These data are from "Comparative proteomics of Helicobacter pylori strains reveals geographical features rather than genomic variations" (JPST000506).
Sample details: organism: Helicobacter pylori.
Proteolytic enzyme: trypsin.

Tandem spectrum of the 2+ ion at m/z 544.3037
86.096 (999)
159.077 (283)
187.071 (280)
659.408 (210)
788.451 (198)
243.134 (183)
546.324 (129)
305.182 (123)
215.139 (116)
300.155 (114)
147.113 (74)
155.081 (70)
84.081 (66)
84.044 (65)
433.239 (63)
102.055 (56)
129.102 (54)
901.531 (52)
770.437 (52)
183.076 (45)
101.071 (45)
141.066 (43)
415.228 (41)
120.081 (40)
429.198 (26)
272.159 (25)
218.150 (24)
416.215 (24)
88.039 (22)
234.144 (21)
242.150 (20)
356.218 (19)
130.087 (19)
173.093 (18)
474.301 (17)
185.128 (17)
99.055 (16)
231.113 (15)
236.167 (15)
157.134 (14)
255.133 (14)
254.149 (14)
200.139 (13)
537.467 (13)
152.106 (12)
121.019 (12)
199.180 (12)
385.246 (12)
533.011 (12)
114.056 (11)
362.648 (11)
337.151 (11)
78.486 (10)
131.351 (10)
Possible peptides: {"DALELLQSAK": "99%"}
PTMs: none
Elemental formula: C47H82N12O17
Monoisotopic mass: 1086.5921 Da
Mass error: +0.7 ppm
Explained intensity: 88%
Cleavages seen: 8 of 9
Protein match: Phosphoglycerate kinase (pgk, P56154)
Position in protein: 253-262
Protein's organism: Helicobacter pylori
Measured neutral mass: 1086.593 Da
Stretches of unproven order: D1-A2
Fragment ions: immonium E-H2O = 84.044; immonium K-NH3 = 84.081; immonium L/I = 86.096; a1 = 88.039; immonium Q = 101.071; immonium E = 102.055; y1-H2O = 129.102; y1-NH3 = 130.087; y1 = 147.113; internal AL-CO = 157.134; a2 = 159.077; internal AL = 185.128; b2 = 187.071; y2-H2O = 200.139; internal LE-CO = 215.139; y2 = 218.150; internal LQ = 242.150; internal LE = 243.134; a3 = 272.159; b3 = 300.155; y3 = 305.182; internal LEL = 356.218; y4-H2O = 415.228; y4-NH3 = 416.215; b4 = 429.198; y4 = 433.239; y5 = 546.324; y6 = 659.408; y7-H2O = 770.437; y7 = 788.451; y8 = 901.531